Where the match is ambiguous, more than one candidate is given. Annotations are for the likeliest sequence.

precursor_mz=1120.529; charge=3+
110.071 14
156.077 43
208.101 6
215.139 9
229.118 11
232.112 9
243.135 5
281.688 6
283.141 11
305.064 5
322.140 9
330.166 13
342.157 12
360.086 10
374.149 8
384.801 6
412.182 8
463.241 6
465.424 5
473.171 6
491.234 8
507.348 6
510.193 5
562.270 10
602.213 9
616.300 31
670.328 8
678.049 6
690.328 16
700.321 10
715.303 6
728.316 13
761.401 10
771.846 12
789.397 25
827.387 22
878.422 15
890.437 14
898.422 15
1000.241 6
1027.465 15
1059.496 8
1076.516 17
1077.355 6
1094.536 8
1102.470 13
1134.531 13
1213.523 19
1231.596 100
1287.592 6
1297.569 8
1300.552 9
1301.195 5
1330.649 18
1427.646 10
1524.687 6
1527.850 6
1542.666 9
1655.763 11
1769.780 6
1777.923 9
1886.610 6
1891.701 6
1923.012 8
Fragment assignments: [(156.077, "y1 +H"), (342.157, "y2 +W"), (670.328, "y5 +QVT"), (878.422, "y7 +HA"), (1134.531, "y10 +GQA"), (1231.596, "y11 +P"), (616.300, "y11 2+"), (1330.649, "y12 +V"), (243.135, "b2 +IE"), (330.166, "b3 +S"), (728.316, "b7"), (827.387, "b8 +V"), (898.422, "b9 +A"), (1027.465, "b10 +E"), (1213.523, "b12 +GE"), (1427.646, "b14 +TL"), (1542.666, "b15 +D"), (771.846, "b15 2+"), (1655.763, "b16 +L"), (1059.496, "y9-H2O"), (1524.687, "b15-H2O"), (215.139, "a2"), (700.321, "a7"), (229.118, "internal LD"), (283.141, "internal PGQ"), (374.149, "internal NC(+57.02)V"), (491.234, "internal PGQAH"), (562.270, "internal PGQAHA"), (110.071, "immonium H")]
Ranked matches:
- IESSSSHVAEGETLDLNC(+57.02)VVPGQAHAQVTWH at M+1	good, 90%
Formula: C143H220N42O50S; Theoretical neutral mass: 3357.5684 Da; Matched intensity: 62%; Bond coverage: 17 of 30; Protein match: Basement membrane-specific heparan sulfate proteoglycan core protein (HSPG2, P98160); Position in protein: 2731-2761; Organism: Homo sapiens; Order not fixed by the main ion series: I1-E2, S4-H7, G11-E12, T13-L14, N17-V19, G22-A24, H25-A26, Q27-T29

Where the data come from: Sample organism: Homo sapiens. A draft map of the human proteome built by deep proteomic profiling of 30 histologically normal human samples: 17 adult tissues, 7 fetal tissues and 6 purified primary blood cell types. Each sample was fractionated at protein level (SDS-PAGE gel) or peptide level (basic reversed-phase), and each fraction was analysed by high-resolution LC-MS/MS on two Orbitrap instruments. Sample conditions: clinical group: histologically normal; time: adult; material: urinary bladder; extract: basic reversed-phase peptide fractionation; method: basic reversed-phase fractionation, LTQ Orbitrap Elite; fraction: 11. Fragmentation mode: HCD.